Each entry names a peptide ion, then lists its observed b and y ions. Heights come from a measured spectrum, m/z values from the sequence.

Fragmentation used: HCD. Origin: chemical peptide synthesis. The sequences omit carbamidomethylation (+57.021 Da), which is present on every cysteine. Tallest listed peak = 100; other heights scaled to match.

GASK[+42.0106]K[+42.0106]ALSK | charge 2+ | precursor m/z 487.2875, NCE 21
129.066/10 b2; 147.113/9 y1; 216.098/5 b3; 234.145/26 y2; 347.229/11 y3;
379.742/8 y6++; 386.203/3 b4; 418.266/15 y4; 423.258/100 y7++; 458.777/7 y8++;
556.309/7 b5; 588.372/31 y5; 627.346/7 b6; 740.430/15 b7; 758.477/11 y6;
827.462/7 b8; 845.509/25 y7

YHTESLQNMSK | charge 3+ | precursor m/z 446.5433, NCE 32
147.113/70 y1; 234.145/68 y2; 301.130/100 b2; 309.630/5 b5++; 365.185/30 y3;
402.177/21 b3; 479.228/54 y4; 531.220/19 b4; 607.287/41 y5; 618.252/53 b5;
720.371/5 y6; 731.336/8 b6

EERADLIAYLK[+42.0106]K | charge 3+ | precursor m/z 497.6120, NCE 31
147.113/2 y1; 297.186/3 y4++; 301.132/2 b5++; 317.218/37 y2; 332.705/2 y5++;
357.674/2 b6++; 389.247/1 y6++; 415.194/1 b3; 430.302/32 y3; 593.366/40 y4;
601.258/55 b5; 664.403/70 y5; 714.342/100 b6; 777.487/5 y6; 827.426/19 b7;
898.463/8 b8; 1061.526/1 b9

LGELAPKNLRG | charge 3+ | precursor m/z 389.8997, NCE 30
171.113/6 b2; 232.140/1 y2; 294.185/4 y5++; 300.155/48 b3; 342.711/58 y6++;
345.224/3 y3; 378.230/28 y7++; 434.772/16 y8++; 459.267/15 y4; 499.293/8 y9++;
527.804/68 y10++; 587.362/12 y5; 684.415/100 y6; 755.452/24 y7; 868.536/9 y8

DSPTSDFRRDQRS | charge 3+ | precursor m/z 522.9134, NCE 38
203.066/26 b2; 262.151/3 y2; 331.172/3 y5++; 390.210/100 y3; 401.167/21 b4;
409.223/13 y6++; 482.757/55 y7++; 505.237/13 y4; 531.752/34 b9++; 540.271/8 y8++;
583.787/18 y9++; 589.265/16 b10++; 634.311/34 y10++; 682.837/37 y11++